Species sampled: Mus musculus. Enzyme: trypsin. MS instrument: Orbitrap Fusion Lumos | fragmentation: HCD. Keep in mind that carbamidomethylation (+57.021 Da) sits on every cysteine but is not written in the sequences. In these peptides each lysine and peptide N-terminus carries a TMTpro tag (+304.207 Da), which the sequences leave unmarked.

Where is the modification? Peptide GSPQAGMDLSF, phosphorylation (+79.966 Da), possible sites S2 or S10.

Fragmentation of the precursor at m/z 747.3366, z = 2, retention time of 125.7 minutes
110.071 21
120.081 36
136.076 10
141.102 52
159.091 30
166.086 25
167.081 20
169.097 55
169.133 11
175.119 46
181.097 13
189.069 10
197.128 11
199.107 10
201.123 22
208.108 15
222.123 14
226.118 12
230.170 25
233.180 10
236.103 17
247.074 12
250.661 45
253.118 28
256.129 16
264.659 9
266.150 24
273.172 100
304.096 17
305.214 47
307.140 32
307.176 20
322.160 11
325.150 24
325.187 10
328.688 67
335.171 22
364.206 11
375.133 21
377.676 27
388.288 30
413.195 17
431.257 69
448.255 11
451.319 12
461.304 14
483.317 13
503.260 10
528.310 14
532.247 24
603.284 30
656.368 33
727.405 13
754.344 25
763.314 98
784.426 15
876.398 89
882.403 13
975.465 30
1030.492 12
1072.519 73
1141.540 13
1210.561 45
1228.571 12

The assignment to S2 agrees with y_2 at 253.118, b_4 at 754.344 and b_6 at 882.403, while the assignment to S10 does not. Assigned site S2: GS[+79.9663]PQAGMDLSF.

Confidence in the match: 99%
Ion assignments: Imm-F 120.081 | y_1 166.086 | y_2 253.118 | tag ion 305.214 | b_2-98 431.257 | b_3-98 528.310 | b_4-98 656.368 | b_5-98 727.405 | b_4 754.344 | b_6-98 784.426 | b_6 882.403 | b_8-98 1030.492